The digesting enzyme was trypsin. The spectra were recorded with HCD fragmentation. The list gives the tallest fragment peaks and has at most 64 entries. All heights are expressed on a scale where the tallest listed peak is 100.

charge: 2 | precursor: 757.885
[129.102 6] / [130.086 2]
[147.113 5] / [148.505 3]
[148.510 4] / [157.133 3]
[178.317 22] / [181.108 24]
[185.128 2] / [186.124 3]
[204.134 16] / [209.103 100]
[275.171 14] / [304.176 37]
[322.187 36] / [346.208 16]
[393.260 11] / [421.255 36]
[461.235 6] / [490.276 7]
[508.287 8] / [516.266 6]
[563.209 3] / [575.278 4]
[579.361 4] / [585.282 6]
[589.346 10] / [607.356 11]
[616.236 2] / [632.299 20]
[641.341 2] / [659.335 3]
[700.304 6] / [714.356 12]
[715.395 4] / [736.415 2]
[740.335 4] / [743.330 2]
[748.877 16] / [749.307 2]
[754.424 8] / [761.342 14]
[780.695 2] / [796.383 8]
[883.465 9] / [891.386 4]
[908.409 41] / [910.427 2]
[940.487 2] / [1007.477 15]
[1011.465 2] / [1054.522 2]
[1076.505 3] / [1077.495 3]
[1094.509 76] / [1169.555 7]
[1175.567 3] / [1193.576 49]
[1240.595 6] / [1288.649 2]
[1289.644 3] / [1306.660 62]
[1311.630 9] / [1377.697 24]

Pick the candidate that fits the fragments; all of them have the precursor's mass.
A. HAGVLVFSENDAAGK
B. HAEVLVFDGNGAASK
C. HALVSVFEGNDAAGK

C, HALVSVFEGNDAAGK. Series b and y, matched ions: 15 for A, 4 for B and 27 for C.

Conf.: 0.99
Peaks accounted for: y1-H2O at 129.102, y1-NH3 at 130.086, y1 at 147.113, internal AL-CO at 157.133, a2 at 181.108, internal AL at 185.128, y2-H2O at 186.124, y2 at 204.134, b2 at 209.103, y3 at 275.171, b3-H2O at 304.176, b3 at 322.187, y4 at 346.208, a4 at 393.260, b4 at 421.255, y5 at 461.235, b5-H2O at 490.276, b5 at 508.287, y6 at 575.278, a6 at 579.361, b11++ at 585.282, b6-H2O at 589.346, b6 at 607.356, y7 at 632.299, b7-H2O at 736.415, y8-H2O at 743.330, precursor-H2O++ at 748.877, b7 at 754.424, y8 at 761.342, b8 at 883.465, y9-NH3 at 891.386, y9 at 908.409, b9 at 940.487, y10 at 1007.477, b10 at 1054.522, y11-H2O at 1076.505, y11 at 1094.509, b11 at 1169.555, y12-H2O at 1175.567, y12 at 1193.576, b12 at 1240.595, y13-H2O at 1288.649, y13-NH3 at 1289.644, y13 at 1306.660, b13 at 1311.630, y14 at 1377.697